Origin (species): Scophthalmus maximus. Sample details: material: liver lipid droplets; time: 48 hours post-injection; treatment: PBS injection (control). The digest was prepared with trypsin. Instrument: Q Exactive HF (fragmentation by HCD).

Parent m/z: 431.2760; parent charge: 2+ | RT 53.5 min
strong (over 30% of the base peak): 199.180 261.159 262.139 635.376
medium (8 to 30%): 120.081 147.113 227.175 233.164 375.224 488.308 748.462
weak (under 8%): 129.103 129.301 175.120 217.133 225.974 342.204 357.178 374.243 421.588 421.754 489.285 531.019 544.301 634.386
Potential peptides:
  LIFLIDK [0.90]
  LLFLLDK [0.05]
Mods: none; Molecular formula: C43H72N8O10; Precursor error: +0.4 ppm; Share of listed intensity explained: 91%; Backbone bonds with an ion: 6 of 6; Observed mass: 860.537 Da; Residues the ladder does not order: none
What each peak is for the leading candidate: {"imm(F)": 120.081, "y1-H2O": 129.103, "y1": 147.113, "a2": 199.180, "b2": 227.175, "internal IF-CO": 233.164, "internal IF": 261.159, "y2": 262.139, "internal LID": 342.204, "b3": 374.243, "y3": 375.224, "y4": 488.308, "y5": 635.376, "y6": 748.462}